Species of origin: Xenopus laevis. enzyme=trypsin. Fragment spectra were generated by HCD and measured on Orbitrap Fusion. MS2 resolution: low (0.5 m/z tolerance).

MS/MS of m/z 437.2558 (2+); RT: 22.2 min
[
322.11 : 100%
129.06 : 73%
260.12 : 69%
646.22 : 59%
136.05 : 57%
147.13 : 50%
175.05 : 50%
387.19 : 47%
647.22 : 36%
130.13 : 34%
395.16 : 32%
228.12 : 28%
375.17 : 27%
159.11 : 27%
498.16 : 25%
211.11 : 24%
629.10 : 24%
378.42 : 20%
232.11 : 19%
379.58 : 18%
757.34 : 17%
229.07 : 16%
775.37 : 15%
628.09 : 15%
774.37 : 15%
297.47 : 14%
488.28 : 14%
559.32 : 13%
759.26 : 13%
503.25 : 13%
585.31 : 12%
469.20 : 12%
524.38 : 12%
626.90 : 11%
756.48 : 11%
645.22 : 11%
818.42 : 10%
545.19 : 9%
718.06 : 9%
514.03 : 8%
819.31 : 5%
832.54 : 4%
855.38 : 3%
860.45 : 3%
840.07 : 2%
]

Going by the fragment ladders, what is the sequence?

Neutral mass 872.497 Da (precursor m/z 437.2558, 2+).

y ladder as read from the C-terminus, with water plus a proton (19.018) as the base:
y1 147.13: +128.11 = K/Q
y2 260.12: +112.99 = L/I
y3 375.17: +115.05 = D
y4 488.28: +113.11 = L/I
y5 559.32: +71.04 = A
y6 646.22: +86.90 = S
y7 774.37: +128.15 = K/Q
Subtracting the last y ion from MH+: 99.13 = V

The sequence assigned to this spectrum is VQSALDLK, and its computed mass is 872.497 Da. Note that the steps do not separate L from I or K from Q.

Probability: 0.99
Identified fragments:
* 147.13 = y1 +K
* 260.12 = y2 +L
* 375.17 = y3 +D
* 488.28 = y4 +L
* 559.32 = y5 +A
* 646.22 = y6 +S
* 774.37 = y7 +Q
* 228.12 = b2 +VQ
* 129.06 = y1-H2O
* 757.34 = y7-NH3
* 211.11 = b2-NH3